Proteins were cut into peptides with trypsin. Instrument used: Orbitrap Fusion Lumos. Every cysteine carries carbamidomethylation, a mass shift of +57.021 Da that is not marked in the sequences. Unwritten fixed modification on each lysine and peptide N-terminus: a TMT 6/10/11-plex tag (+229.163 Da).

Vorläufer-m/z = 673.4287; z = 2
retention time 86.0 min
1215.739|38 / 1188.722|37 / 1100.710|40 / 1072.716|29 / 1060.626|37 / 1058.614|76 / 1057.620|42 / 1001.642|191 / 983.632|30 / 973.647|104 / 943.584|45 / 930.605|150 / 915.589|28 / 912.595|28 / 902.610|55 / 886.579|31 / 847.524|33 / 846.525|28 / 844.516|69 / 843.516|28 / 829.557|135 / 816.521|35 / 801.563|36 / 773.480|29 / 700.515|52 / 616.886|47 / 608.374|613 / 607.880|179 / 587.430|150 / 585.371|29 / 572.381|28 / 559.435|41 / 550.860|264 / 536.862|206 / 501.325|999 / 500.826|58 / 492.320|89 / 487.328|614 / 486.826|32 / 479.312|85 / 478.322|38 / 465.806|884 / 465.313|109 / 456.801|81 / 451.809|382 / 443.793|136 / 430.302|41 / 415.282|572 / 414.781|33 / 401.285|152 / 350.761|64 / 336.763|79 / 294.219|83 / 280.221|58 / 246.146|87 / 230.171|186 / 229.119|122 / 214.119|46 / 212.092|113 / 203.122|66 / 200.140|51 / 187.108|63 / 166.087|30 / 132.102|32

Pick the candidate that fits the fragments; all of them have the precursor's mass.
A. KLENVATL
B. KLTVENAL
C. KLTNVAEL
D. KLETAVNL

KLETAVNL, listed as D. b and y ions matched in the spectrum: 6 for A, 5 for B, 6 for C and 12 for D.

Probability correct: 99%
Labelled peaks: 501.325 [b5 2+], 465.806 [b4 2+], 550.860 [b6 2+], 1001.642 [b5], 230.171 [cleaved tag], 607.880 [b7 2+], 930.605 [b4], 587.430 [b1], 829.557 [b3], 229.119 [y2-NH3], 973.647 [a5], 492.320 [b5-H2O 2+], 246.146 [y2], 456.801 [b4-H2O 2+], 902.610 [a4], 700.515 [b2], 214.119 [VN internal], 559.435 [a1], 1100.710 [b6], 801.563 [a3], 132.102 [y1], 983.632 [b5-H2O], 1072.716 [a6], 912.595 [b4-H2O]